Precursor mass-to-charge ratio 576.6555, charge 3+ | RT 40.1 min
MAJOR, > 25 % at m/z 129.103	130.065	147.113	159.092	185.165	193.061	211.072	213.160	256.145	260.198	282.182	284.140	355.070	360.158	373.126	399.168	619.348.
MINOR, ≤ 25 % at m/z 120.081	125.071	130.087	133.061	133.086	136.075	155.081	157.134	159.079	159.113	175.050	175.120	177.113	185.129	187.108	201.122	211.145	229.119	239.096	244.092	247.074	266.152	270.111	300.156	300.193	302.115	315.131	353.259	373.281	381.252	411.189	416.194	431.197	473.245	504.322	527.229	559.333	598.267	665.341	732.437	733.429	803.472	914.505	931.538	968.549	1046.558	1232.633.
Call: LVSVPWDQALDMLLK (0.99)
Modified residues: none
Matched intensity: 67%
Cleavages seen: 13 of 14
From protein: Putative Type IV pili biogenesis protein PilQ (NITMOv2_1246, A0A0K2G9X9)
Residues: 276-290
Order taken from the database: L1-V2
Fragment assignments: 129.103 is y1-H2O+ | 130.087 is y1-NH3+ | 147.113 is y1+ | 157.134 is int(AL-CO) | 159.092 is imm W | 159.113 is int(VS-CO) | 185.129 is int(AL) | 185.165 is a2+ | 187.108 is int(VS) | 201.122 is int(LD-CO) | 213.160 is b2+ | 229.119 is int(LD) | 244.092 is int(DQ) | 247.074 is int(DM) | 256.145 is int(PW-CO) | 260.198 is y2+ | 282.182 is b3-H2O+ | 284.140 is int(PW) | 300.156 is int(ALD) | 300.193 is b3+ | 302.115 is int(WD) | 315.131 is int(DQA) | 360.158 is int(LDM) | 373.281 is y3+ | 381.252 is b4-H2O+ | 399.168 is int(PWD) | 431.197 is int(ALDM) | 473.245 is int(LDML) | 504.322 is y4+ | 527.229 is int(PWDQ) | 598.267 is int(PWDQA) | 619.348 is y5+ | 665.341 is y11++ | 732.437 is y6+ | 803.472 is y7+ | 914.505 is y8-NH3+ | 931.538 is y8+ | 1046.558 is y9+ | 1232.633 is y10+

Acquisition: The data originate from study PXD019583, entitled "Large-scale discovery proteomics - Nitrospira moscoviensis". organism=Nitrospira moscoviensis. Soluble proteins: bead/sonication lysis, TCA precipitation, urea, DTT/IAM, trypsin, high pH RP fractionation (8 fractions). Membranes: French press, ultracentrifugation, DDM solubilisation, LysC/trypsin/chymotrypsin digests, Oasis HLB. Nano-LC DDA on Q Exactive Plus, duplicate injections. Conditions of this sample: strain: M-1; genome: NZ_CP011801.1; material: cells; medium: NOB mineral salts medium with nitrite; setting: membrane bioreactor, steady state; extract: membrane protein fraction (DDM solubilised). The protease used was trypsin.